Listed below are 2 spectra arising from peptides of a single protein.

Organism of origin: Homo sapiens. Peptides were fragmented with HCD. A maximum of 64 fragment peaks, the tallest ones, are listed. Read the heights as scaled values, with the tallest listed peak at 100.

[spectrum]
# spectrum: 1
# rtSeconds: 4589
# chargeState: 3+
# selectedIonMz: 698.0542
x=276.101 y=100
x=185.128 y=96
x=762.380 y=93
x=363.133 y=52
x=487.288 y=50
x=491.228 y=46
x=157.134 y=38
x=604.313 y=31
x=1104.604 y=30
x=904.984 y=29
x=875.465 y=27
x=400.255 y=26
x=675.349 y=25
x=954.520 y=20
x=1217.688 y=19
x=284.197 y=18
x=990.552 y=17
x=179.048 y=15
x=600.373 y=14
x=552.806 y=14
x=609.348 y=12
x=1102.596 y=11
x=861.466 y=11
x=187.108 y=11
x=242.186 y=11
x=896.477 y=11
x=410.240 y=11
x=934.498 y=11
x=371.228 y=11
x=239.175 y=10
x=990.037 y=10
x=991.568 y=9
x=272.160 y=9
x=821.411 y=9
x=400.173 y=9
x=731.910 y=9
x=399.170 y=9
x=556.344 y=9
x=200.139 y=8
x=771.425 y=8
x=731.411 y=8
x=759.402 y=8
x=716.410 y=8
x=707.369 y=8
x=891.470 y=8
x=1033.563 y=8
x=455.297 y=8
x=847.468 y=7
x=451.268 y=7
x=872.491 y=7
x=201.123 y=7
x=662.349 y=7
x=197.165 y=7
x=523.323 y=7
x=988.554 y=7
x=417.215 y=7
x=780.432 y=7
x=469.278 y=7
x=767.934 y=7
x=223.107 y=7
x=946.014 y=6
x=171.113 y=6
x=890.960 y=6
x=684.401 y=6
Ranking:
* IAVSYQTKVNLLSAIKSPC[Carbamidomethyl]: very high, 99%
Assignments:
179.048,y1 +C[Carbamidomethyl]
276.101,y2 +P
363.133,y3 +S
491.228,y4 +K
604.313,y5 +I
675.349,y6 +A
762.380,y7 +S
875.465,y8 +L
988.554,y9 +L
1102.596,y10 +N
861.466,y15++
904.984,y16++ +S
954.520,y17++ +V
990.037,y18++ +A
185.128,b2 +IA
284.197,b3 +V
371.228,b4 +S
662.349,b6 +YQ
990.552,b9 +TKV
1104.604,b10 +N
552.806,b10++
1217.688,b11 +L
609.348,b11++
771.425,y14-NH3++
896.477,y16-NH3++
157.134,a2
171.113,int AV
187.108,int VS
201.123,int LS
242.186,int IK
272.160,int LSA
400.255,int SAIK
455.297,int KVNL

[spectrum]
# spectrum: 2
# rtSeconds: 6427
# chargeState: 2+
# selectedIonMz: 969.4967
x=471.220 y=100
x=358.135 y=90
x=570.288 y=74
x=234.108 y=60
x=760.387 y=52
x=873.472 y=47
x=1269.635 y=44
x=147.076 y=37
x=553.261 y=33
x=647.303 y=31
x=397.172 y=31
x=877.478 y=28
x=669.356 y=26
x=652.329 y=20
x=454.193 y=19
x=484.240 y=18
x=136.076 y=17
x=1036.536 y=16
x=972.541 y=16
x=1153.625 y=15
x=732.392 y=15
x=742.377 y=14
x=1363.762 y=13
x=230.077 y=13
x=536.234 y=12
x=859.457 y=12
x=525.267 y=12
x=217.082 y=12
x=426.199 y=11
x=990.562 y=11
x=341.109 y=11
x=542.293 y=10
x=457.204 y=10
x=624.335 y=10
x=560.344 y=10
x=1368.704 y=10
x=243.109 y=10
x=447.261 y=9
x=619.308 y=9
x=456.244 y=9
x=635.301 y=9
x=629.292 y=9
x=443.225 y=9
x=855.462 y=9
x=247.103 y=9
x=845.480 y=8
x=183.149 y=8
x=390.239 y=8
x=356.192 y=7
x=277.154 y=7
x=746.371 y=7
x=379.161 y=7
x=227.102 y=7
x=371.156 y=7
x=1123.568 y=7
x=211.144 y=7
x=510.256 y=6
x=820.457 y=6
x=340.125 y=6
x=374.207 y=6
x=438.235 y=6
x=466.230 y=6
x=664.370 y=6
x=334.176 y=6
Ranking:
* DNQLVVPSEGLYLIYSQ: very high, 98%
Assignments:
147.076,y1 +Q
234.108,y2 +S
397.172,y3 +Y
510.256,y4 +I
1269.635,y11
1368.704,y12 +V
230.077,b2 +DN
358.135,b3 +Q
471.220,b4 +L
570.288,b5 +V
669.356,b6 +V
217.082,y2-NH3
379.161,y3-H2O
340.125,b3-H2O
341.109,b3-NH3
454.193,b4-NH3
553.261,b5-NH3
652.329,b6-NH3
443.225,a4
542.293,a5
243.109,int NQ
277.154,int LY
334.176,int GLY
356.192,int NQL
371.156,int PSEG
390.239,int LYL
447.261,int GLYL
484.240,int PSEGL
647.303,int PSEGLY
136.076,Imm-Y
Looks chimeric with: PWYEPIYLGGVFQLEK/2 at m/z 970.01, with y5 664.370, y7 820.457, y8 877.478, y9 990.562, y10 1153.625, y12 1363.762

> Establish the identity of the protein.
Tumor necrosis factor (TNF, P01375).

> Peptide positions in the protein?
DNQLVVPSEGLYLIYSQ (121-137), IAVSYQTKVNLLSAIKSPC (159-177).

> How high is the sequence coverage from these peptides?
Residue count: 36 covered of 233 total (15%).